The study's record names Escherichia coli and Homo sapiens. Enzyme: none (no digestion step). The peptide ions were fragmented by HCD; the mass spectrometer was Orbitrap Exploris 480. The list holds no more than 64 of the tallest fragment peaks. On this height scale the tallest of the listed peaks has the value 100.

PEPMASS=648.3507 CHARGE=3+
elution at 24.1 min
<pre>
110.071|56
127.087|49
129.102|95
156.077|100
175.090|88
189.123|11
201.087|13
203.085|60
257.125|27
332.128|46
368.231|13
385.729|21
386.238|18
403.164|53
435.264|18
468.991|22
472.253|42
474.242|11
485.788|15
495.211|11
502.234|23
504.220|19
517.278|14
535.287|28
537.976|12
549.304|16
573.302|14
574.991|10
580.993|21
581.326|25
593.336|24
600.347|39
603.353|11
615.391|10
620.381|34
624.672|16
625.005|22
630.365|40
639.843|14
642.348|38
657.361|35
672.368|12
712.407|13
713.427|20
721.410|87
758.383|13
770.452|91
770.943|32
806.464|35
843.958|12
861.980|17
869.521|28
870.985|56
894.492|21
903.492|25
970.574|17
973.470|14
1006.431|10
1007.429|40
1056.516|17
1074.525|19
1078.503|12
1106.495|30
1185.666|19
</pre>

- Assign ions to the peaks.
  156.077,y1 +H
257.125,y2 +T
472.253,y4 +SK
600.347,y5 +K
713.427,y6 +L
770.452,y7 +G
385.729,y7 2+
869.521,y8 +V
435.264,y8 2+
970.574,y9 +T
485.788,y9 2+
1185.666,y12 +GSA
593.336,y12 2+
657.361,y13 2+ +Q
721.410,y14 2+ +K
770.943,y15 2+ +V
806.464,y16 2+ +A
537.976,y16 3+
870.985,y17 2+ +E
580.993,y17 3+
624.672,y18 3+ +M
203.085,b2 +AM
332.128,b3 +E
403.164,b4 +A
502.234,b5 +V
758.383,b7 +KQ
973.470,b10 +GSA
1074.525,b11 +T
843.958,b17 2+
894.492,b18 2+ +T
712.407,y14-H2O 2+
861.980,y17-H2O 2+
1056.516,b11-H2O
175.090,a2
474.242,a5
642.348,precursor-H2O 3+
201.087,internal EA
386.238,internal GLKS
110.071,imm. H
581.326,y17 3+ M+1
625.005,y18 3+ M+1

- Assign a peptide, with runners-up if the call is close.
  AMEAVKQGSATVGLKSKTH
How sure: 0.99